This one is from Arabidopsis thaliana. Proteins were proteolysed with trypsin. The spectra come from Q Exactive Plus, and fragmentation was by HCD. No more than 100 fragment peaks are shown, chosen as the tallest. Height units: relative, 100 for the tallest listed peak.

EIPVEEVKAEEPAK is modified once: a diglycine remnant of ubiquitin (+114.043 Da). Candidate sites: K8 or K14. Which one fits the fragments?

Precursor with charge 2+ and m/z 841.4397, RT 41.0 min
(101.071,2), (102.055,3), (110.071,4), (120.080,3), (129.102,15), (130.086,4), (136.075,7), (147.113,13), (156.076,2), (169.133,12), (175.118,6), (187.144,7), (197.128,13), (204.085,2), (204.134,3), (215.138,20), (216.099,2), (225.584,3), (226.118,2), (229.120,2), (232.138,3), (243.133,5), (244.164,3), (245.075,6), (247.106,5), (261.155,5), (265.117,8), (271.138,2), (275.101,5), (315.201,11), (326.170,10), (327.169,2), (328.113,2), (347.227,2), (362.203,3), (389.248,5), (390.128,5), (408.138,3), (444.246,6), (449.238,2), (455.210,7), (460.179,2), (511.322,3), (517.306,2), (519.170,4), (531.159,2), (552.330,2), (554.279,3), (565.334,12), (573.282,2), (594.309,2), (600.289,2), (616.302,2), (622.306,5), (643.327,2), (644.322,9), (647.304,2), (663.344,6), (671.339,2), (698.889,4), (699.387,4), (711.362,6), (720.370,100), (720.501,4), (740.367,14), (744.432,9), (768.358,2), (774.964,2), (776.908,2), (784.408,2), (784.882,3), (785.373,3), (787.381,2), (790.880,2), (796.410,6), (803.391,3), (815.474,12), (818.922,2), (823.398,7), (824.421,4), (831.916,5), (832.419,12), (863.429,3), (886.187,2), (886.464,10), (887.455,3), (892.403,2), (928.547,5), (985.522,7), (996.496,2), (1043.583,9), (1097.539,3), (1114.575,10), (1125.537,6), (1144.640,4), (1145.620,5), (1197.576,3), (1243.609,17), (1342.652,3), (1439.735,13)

Ion evidence (y1+ at 147.113, y3+ at 315.201 and y6+ at 644.322) fits K8, not K14. The modification resides on K8; written in full, EIPVEEVK(gg)AEEPAK.

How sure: 99%
Peak labels: y12++ (720.370), a2+ (215.138), y10+ (1243.609), y1-H2O+ (129.102), y1+ (147.113), y12+ (1439.735), int(PV) (197.128), int(PV-CO) (169.133), parent-H2O++ (832.419), y3+ (315.201), int(PVE) (326.170), y9+ (1114.575), y7+ (886.464), y6+ (644.322), int(PVEE) (455.210), y8+ (985.522), y12-H2O++ (711.362), y4+ (444.246), b7+ (796.410), y11-NH3++ (663.344), y10++ (622.306), b2+ (243.133), y1-NH3+ (130.086), int(PVEEV) (554.279), a1+ (102.055), y9-NH3+ (1097.539), y5+ (573.282), y13++ (776.908)